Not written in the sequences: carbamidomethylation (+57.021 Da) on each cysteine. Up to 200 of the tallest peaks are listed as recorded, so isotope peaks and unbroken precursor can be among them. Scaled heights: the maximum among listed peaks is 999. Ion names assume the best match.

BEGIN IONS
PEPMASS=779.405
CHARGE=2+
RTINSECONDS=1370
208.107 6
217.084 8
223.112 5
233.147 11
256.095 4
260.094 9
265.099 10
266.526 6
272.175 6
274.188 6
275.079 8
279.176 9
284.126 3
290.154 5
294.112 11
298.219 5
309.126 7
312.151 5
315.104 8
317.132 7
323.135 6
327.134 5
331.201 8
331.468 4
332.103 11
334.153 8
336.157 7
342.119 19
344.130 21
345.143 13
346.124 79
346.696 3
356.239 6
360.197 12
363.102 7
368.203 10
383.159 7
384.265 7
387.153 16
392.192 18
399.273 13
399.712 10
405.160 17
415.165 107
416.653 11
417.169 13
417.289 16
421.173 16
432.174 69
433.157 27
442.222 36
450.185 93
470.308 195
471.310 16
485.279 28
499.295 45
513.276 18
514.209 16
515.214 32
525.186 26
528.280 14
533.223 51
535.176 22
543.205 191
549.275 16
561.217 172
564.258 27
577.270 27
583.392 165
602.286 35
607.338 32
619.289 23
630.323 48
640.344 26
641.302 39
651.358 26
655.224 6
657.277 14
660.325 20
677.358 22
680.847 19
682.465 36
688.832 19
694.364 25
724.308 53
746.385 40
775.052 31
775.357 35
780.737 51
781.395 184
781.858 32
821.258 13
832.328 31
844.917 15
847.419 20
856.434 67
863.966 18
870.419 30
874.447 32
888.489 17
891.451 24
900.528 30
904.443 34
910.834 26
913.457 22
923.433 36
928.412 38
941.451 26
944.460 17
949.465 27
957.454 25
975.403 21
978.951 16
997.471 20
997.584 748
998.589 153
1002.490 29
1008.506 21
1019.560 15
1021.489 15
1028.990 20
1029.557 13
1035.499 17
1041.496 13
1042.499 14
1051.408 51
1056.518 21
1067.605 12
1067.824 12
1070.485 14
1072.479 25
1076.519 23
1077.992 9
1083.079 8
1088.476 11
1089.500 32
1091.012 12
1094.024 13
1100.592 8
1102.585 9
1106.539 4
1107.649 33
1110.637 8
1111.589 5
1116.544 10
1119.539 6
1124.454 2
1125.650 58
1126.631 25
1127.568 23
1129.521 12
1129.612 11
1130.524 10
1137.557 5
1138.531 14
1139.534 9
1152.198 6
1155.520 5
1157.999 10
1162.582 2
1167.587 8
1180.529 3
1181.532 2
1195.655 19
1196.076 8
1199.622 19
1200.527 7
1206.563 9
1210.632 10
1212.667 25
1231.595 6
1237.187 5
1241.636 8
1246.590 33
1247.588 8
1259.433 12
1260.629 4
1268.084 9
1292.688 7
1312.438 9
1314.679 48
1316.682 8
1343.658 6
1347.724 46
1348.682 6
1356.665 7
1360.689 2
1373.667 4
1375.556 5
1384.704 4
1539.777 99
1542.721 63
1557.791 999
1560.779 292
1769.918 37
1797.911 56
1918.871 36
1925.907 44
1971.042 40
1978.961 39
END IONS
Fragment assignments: 274.188 y2 +VR, 470.308 y4 +PV, 583.392 y5 +L, 682.465 y6 +V, 900.528 y7 +W[Dioxidation], 997.584 y8 +P, 499.295 y8++, 1125.650 y9 +Q, 1212.667 y10 +S, 217.084 b2 +TD, 346.124 b3 +E, 433.157 b4 +S, 561.217 b5 +Q, 975.403 b8 +PW[Dioxidation]V, 1088.476 b9 +L, 1195.655 y10-NH3, 543.205 b5-H2O, 1070.485 b9-H2O, 405.160 a4, 533.223 a5, 1557.791 p, 345.143 ESQ internal, 528.280 PW[Dioxidation]VL internal, 471.310 y4 isotope, 998.589 y8 isotope
Best hit: TDESQPW[Dioxidation]VLPVVR
Posterior probability: 0.90
Theoretical neutral mass: 1556.7835 Da | Intensity explained: 45% | Backbone bonds with an ion: 9 of 12 | Source protein: Aspartate aminotransferase, cytoplasmic (Got1, P05201) | Precursor neutral mass: 1556.795 Da | Order not fixed by the main ion series: T1-D2, P10-V11, V12-R13

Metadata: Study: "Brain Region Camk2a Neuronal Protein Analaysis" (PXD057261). Species: Mus musculus. Camk2a+ excitatory neurons in mice were labelled in vivo with a cell-type-specific BONCAT tool (mutant PheRS expressed under Camk2a-Cre), brain regions were dissected, and labelled nascent proteins were enriched and analysed by LC-MS. These runs compare cortex from a BONCAT transgenic mouse with a wild-type background control to identify labelled neuronal proteins. Experimental condition: extract: BONCAT-labelled protein enrichment (DBCO beads). Digest: trypsin. The data come from timsTOF Pro.